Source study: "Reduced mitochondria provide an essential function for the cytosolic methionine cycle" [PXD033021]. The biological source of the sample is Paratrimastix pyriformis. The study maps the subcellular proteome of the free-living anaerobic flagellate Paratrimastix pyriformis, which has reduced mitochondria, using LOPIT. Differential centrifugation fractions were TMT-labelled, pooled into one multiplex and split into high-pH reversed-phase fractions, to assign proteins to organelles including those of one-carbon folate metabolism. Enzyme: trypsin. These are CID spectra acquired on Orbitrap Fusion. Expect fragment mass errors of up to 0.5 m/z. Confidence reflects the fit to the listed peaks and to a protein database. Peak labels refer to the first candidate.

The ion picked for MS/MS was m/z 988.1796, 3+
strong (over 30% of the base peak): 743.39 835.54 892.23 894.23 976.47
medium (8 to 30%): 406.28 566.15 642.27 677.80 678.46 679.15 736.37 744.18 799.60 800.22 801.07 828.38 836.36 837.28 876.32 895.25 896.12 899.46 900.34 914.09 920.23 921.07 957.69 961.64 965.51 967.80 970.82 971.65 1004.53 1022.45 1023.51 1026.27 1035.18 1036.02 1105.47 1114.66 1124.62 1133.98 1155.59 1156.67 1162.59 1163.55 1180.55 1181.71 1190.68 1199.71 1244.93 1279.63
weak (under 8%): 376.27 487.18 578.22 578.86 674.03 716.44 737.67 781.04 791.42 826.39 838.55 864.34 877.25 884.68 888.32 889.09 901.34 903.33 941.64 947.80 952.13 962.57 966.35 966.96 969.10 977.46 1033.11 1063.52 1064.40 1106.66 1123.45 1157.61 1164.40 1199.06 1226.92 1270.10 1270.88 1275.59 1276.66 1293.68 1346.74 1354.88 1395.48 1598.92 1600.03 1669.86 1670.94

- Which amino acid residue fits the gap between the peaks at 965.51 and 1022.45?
  Difference 56.94, in line with glycine (G) (residue mass 57.02).

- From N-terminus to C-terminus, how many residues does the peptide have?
  Its length is 29 residues.

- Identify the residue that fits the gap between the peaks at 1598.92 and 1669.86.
  The observed gap, 70.94, agrees with the residue mass of alanine (A), 71.04.

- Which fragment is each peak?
  406.28 -> y4, 566.15 -> y5, 679.15 -> y6, 736.37 -> y7, 894.23 -> y9, 965.51 -> y10, 1022.45 -> y11, 1123.45 -> y12, 1180.55 -> y13, 1293.68 -> y14, 487.18 -> b3, 828.38 -> b6, 899.46 -> b7, 743.39 -> b13(2+), 1598.92 -> b14, 800.22 -> b14(2+), 1669.86 -> b15, 835.54 -> b15(2+), 892.23 -> b16(2+), 970.82 -> b18(2+), 1035.18 -> b20(2+), 1063.52 -> b21(2+), 1199.06 -> b24(2+), 876.32 -> y9-H2O, 826.39 -> b15-H2O(2+), 1026.27 -> b20-H2O(2+), 1270.10 -> b25-H2O(2+), 877.25 -> y9-H2O+i, 900.34 -> b7+i, 966.35 -> y10+i, 1181.71 -> y13+i, 1600.03 -> b14+i, 1670.94 -> b15+i

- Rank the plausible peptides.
  [+229.1629]-SAVLLDAPTEGAMLALGTGAGTGLC[+57.0215]SGSR
Estimated probability: 99%

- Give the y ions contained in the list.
  y4, y5, y6, y7, y9, y10, y11, y12, y13 and y14.

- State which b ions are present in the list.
  b3, b6, b7, b13, b14, b15, b16, b18, b20, b21 and b24.

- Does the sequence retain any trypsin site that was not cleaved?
  None.